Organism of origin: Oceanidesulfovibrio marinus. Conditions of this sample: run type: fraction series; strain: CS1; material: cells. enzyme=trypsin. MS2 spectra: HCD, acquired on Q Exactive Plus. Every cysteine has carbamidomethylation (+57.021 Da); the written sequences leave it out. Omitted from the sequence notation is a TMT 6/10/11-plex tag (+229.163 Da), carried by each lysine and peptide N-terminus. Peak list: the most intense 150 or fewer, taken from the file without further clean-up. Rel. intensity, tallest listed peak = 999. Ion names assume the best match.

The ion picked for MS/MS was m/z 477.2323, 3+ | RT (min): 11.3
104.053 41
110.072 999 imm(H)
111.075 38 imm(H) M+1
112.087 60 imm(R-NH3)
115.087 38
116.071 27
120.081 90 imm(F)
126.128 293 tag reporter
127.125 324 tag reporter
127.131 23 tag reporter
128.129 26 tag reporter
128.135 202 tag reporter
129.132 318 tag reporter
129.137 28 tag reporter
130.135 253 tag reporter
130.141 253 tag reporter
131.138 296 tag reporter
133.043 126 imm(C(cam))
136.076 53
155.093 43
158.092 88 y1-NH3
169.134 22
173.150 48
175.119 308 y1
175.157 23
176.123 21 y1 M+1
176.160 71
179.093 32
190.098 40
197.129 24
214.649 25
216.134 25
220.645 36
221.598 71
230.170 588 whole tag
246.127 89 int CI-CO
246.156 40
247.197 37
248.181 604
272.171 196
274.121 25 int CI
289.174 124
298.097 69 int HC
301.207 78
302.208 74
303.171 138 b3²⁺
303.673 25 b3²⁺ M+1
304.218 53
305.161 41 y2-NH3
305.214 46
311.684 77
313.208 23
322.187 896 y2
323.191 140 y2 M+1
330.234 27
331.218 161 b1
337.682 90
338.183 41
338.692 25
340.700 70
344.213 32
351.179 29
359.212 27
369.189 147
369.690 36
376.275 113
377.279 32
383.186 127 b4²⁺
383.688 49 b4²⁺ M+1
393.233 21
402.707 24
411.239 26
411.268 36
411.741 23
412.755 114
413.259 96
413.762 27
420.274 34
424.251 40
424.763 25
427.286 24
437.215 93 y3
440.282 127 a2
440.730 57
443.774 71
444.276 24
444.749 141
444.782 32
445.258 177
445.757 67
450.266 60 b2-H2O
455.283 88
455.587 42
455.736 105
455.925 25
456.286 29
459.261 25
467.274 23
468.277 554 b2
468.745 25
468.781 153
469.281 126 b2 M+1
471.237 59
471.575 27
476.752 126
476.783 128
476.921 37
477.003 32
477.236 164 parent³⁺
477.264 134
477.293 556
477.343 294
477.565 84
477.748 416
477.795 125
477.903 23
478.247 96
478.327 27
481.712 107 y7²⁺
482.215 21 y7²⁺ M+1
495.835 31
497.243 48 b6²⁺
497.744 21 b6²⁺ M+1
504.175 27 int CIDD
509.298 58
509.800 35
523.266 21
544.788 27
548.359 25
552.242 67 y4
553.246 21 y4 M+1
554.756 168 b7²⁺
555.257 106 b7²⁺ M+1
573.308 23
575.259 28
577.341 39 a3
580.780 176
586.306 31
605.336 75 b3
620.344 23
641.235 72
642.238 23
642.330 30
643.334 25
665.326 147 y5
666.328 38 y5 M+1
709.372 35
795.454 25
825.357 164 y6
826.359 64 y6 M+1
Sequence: THHCIDDFR
Est. probability: 99%
Mods: only the fixed ones | Theoretical neutral mass: 1428.6771 Da | Precursor error: -1.4 ppm | Matched intensity: 54% | From protein: Dissimilatory-type sulfite reductase subunit beta (dsrB, A0A6P1ZKV4) | Residues: 358-366 | Species: Oceanidesulfovibrio marinus | Observed mass: 1428.675 Da | Cleavage: one end was not made by the enzyme | Order not fixed by the main ion series: none